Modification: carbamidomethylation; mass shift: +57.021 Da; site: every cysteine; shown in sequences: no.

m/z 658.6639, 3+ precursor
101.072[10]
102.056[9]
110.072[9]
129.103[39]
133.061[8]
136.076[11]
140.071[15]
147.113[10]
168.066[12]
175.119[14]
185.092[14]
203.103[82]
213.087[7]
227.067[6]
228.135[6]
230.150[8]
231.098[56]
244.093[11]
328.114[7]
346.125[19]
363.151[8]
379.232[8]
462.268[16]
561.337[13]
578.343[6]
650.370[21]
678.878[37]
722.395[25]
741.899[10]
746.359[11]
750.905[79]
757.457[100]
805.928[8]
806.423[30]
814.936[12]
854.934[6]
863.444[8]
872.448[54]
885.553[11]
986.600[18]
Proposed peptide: TEDQGSGPSETKPVVSISR (confidence 0.99)
Mods: none; Molecular formula: C81H136N24O33; Intensity explained: 82%; Cleavages seen: 12 of 18; Protein: Conserved oligomeric Golgi complex subunit 2 (COG2, Q14746); Protein's organism: Homo sapiens; Measured neutral mass: 1972.970 Da
Peaks accounted for: 757.457 [y7], 203.103 [a2], 750.905 [y15^2], 231.098 [b2], 872.448 [y17^2], 678.878 [y13^2], 806.423 [y16-17^2], 722.395 [y14^2], 650.370 [y12^2], 346.125 [b3], 986.600 [y9], 462.268 [y4], 185.092 [internal-PS], 175.119 [y1], 561.337 [y5], 814.936 [y16^2], 885.553 [y8], 244.093 [internal-DQ], 101.072 [imm(Q)], 741.899 [y15-18^2], 102.056 [imm(E)], 863.444 [y17-18^2], 230.150 [internal-TK], 805.928 [y16-18^2], 379.232 [y7^2], 328.114 [b3-18], 213.087 [b2-18]

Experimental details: Organism of origin: Homo sapiens. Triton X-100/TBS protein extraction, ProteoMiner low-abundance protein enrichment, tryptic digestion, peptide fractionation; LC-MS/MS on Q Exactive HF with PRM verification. Conditions of this sample: material: bladder tissue; method: LC-MS/MS, Q Exactive HF. Ion dissociation was performed by HCD.